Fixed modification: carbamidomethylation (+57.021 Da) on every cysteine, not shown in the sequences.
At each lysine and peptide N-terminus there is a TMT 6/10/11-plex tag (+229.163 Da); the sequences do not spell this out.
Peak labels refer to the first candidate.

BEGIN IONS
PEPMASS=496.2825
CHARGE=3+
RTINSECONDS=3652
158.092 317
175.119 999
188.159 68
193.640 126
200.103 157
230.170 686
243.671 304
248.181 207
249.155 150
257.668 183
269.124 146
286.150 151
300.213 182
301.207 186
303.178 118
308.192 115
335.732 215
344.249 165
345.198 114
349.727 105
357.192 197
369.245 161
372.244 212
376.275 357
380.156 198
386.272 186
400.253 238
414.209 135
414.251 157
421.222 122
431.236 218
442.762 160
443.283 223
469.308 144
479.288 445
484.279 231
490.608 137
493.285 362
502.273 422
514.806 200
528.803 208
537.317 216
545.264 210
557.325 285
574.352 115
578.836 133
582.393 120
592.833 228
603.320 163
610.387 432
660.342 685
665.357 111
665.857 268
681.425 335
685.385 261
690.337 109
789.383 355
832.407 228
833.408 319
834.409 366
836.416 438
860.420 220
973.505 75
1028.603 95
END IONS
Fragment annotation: 158.09 = y1-NH3; 175.12 = y1; 193.64 = b1²⁺; 200.10 = int AQ; 230.17 = tag ion; 249.16 = b2-NH3²⁺; 257.67 = b2²⁺; 286.15 = y2-NH3; 303.18 = y2; 349.73 = b4²⁺; 386.27 = b1; 414.21 = y3-NH3; 414.25 = b5²⁺; 431.24 = y3; 442.76 = b6²⁺; 484.28 = b7-H2O²⁺; 490.61 = precursor-NH3³⁺; 493.29 = b7²⁺; 502.27 = y4; 528.80 = b8²⁺; 592.83 = b9²⁺; 603.32 = y5; 610.39 = b3-NH3; 660.34 = y6; 681.43 = b4-NH3; 789.38 = y7; 860.42 = y8; 973.51 = y9
Putative peptide: RQLAEGTAQQR
Chance of being right: 99%
Could also be: none close
Mods: only the fixed ones | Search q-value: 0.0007 | Organism: Homo sapiens | Precursor neutral mass: 1485.826 Da | Cleavage: one end was not made by the enzyme | Order taken from the database: none

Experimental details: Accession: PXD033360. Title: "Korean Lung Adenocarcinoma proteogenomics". The sample was prepared from Homo sapiens. Sample conditions: material: lung tissue; clinical group: never-smoker lung adenocarcinoma without EGFR or ALK alteration; extract: tryptic peptides, high-pH reversed-phase fraction, global proteome; fraction: 5. The peptides result from digestion with trypsin. The peptide ions were fragmented by HCD; the mass spectrometer was Q Exactive.